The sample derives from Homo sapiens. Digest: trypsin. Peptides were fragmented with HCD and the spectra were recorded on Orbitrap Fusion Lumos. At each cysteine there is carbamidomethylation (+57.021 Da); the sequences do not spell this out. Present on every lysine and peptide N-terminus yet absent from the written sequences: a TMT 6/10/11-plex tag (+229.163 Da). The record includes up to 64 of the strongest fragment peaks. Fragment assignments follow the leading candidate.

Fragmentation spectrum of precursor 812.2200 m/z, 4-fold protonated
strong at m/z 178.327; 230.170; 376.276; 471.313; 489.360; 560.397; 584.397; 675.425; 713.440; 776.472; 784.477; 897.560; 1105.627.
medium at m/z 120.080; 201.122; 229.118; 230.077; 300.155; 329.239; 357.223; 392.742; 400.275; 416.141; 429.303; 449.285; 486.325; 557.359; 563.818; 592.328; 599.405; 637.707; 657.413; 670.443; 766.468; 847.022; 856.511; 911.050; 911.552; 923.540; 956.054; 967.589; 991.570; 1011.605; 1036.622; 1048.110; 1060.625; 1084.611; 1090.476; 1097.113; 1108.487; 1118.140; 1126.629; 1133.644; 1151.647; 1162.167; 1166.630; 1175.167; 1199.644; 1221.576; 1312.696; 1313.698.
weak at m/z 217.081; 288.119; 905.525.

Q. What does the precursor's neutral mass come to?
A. Using (m/z − 1.00728) × 4, the mass is 3244.851 Da.

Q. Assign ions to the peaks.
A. 376.276: y1, 489.360: y2, 560.397: y3, 675.425: y4, 776.472: y5, 923.540: y6, 1036.622: y7, 1151.647: y8, 847.022: y11^2, 911.050: y12^2, 967.589: y13^2, 1060.625: y15^2, 1118.140: y16^2, 1175.167: y17^2, 329.239: b1, 400.275: b2, 471.313: b3, 584.397: b4, 713.440: b5, 784.477: b6, 897.560: b7, 1011.605: b8, 1126.629: b9, 1312.696: b11, 956.054: b14^2, 991.570: b15^2, 1048.110: b16^2, 1105.627: b17^2, 1162.167: b18^2, 657.413: y4-H2O, 905.525: y6-H2O, 1133.644: y8-H2O, 766.468: b6-H2O, 1166.630: b10-NH3, 1097.113: b17-NH3^2, 201.122: int(ID-CO), 217.081: int(TD), 229.118: int(ID), 230.077: int(ND), 288.119: int(TDA), 300.155: int(GEL), 416.141: int(NDGE), 429.303: int(KA), 486.325: int(QK), 557.359: int(QKA), 599.405: int(LQK), 670.443: int(LQKA), 120.080: Imm-F, 230.170: whole tag, 911.552: y12^2 isotope, 1313.698: b11 isotope

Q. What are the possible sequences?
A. VAAIEALNDGELQKAIDLFTDAIK
Confidence: secure
Not ruled out: none close

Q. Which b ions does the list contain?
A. b1, b2, b3, b4, b5, b6, b7, b8, b9, b11, b14, b15, b16, b17 and b18.

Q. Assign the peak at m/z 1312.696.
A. Peak m/z 1312.696 -> b11: the first 11 residues (VAAIEALNDGE), charge 1+.